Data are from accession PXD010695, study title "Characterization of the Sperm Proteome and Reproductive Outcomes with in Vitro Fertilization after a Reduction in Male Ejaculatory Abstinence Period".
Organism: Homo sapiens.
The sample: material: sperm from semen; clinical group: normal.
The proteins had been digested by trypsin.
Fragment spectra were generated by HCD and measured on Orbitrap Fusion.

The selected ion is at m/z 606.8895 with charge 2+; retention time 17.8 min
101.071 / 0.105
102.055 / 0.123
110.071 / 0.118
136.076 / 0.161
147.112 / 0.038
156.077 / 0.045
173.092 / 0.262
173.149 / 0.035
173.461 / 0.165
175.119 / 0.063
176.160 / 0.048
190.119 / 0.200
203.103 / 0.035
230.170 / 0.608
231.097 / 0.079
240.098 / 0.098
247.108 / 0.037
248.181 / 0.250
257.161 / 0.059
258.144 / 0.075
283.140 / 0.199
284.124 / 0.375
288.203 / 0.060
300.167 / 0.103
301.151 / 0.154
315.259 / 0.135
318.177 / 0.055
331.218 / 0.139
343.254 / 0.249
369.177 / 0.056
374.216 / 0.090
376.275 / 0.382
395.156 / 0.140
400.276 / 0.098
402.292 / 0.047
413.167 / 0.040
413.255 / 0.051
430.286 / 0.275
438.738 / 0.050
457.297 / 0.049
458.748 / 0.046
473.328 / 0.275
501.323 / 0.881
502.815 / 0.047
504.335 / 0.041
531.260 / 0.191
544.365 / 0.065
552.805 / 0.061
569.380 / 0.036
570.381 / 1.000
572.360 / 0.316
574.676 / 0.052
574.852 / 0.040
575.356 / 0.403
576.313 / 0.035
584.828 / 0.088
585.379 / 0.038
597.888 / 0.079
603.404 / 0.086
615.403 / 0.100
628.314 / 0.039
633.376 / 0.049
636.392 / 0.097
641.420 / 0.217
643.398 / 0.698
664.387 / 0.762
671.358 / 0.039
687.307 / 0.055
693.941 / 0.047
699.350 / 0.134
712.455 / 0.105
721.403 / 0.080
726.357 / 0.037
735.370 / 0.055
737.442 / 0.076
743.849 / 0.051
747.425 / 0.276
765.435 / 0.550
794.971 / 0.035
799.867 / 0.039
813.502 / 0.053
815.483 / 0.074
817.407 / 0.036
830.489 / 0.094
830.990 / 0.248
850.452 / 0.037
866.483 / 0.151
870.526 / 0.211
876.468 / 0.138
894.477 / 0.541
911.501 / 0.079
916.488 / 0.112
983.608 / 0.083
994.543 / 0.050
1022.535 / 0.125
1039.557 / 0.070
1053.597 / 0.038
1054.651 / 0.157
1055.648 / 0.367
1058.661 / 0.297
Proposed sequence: [+229.1629]-LGTAAPPK[+229.1629] 99%
Chemical formula: C50[13C]8H99N11[15N]2O14
Matched intensity: 36%
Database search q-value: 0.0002
Protein: Brefeldin A-inhibited guanine nucleotide-exchange protein 2 (ARFGEF2, Q9Y6D5)
Observed mass: 1211.764 Da
Identified fragments: tag ion = 230.170, internal-GTAA = 301.151, a1+ = 315.259, b1+ = 343.254, y1+ = 376.275, b2+ = 400.276, y2+ = 473.328, b3+ = 501.323, a4+ = 544.365, y3+ = 570.381, b4+ = 572.360, parent-H2O++ = 597.888, a5+ = 615.403, y4+ = 641.420, b5+ = 643.398, y5+ = 712.455, y6+ = 813.502, y7+ = 870.526